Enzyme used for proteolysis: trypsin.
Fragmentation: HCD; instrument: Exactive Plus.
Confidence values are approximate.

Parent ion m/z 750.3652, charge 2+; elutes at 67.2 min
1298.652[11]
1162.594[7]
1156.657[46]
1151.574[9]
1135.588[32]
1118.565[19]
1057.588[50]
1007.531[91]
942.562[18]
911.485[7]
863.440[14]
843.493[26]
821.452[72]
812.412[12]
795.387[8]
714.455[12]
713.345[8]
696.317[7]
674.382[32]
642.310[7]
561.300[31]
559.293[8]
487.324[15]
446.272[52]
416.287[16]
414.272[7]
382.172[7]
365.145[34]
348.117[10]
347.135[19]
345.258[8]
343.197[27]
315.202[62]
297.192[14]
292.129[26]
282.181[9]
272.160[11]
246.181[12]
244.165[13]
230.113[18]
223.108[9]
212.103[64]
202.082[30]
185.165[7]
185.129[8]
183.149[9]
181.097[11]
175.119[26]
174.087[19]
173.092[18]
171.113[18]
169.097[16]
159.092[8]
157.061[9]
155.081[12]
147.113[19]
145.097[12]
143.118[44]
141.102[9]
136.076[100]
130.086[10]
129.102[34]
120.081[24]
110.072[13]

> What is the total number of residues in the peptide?
Peptide length = 12 residues.

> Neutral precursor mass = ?
It is 1498.716 Da, since (m/z − 1.00728) × 2 gives that value.

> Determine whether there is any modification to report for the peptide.
No modification to report.

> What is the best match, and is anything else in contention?
NSYQWFIDTGLR (99%)

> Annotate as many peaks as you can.
136.08 -> Imm-Y; 1007.53 -> y8; 821.45 -> y7; 446.27 -> y4; 143.12 -> int. GL-CO; 365.15 -> b3; 674.38 -> y6; 1135.59 -> y9; 561.30 -> y5; 202.08 -> b2; 292.13 -> int. YQ; 175.12 -> y1; 120.08 -> Imm-F; 1118.57 -> y9-NH3; 347.14 -> b3-H2O; 174.09 -> a2; 171.11 -> int. GL; 1298.65 -> y10; 272.16 -> int. TGL; 348.12 -> b3-NH3; 159.09 -> Imm-W; 559.29 -> y9-H2O++
Looks chimeric with: ATGIVDVENLAAVVK (2+), giving 147.11 -> y1; 173.09 -> b2; 230.11 -> b3; 246.18 -> y2; 343.20 -> b4; 416.29 -> y4; 487.32 -> y5; 714.46 -> y7; 843.49 -> y8; 942.56 -> y9; 1057.59 -> y10; 1156.66 -> y11